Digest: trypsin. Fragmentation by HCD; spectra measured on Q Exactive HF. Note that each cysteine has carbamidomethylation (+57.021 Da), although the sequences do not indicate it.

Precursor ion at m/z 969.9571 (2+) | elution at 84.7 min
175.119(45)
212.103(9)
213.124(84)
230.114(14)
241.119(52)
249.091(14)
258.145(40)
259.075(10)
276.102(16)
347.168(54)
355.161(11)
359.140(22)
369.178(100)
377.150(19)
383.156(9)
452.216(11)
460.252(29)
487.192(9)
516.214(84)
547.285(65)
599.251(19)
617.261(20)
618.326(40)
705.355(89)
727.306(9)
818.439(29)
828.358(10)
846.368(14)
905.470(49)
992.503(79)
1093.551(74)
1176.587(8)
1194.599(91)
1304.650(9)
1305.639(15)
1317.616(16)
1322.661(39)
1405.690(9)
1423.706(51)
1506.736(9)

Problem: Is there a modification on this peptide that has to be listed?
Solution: Reportable modification: yes; acetylation on the N-terminus.

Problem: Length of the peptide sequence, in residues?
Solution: Number of residues: 18.

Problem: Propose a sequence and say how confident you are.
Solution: [Acetyl]-DIQMTQSTSSLSASLGDR (0.99)

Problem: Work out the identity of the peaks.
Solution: 175.119 (y1), 347.168 (y3), 460.252 (y4), 547.285 (y5), 618.326 (y6), 705.355 (y7), 818.439 (y8), 905.470 (y9), 992.503 (y10), 1093.551 (y11), 846.368 (b7), 828.358 (b7-H2O), 212.103 (int TQ-H2O), 230.114 (int TQ), 258.145 (int SLG)

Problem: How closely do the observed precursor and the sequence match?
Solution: Error -0.2 ppm vs. calculated m/z 969.9573.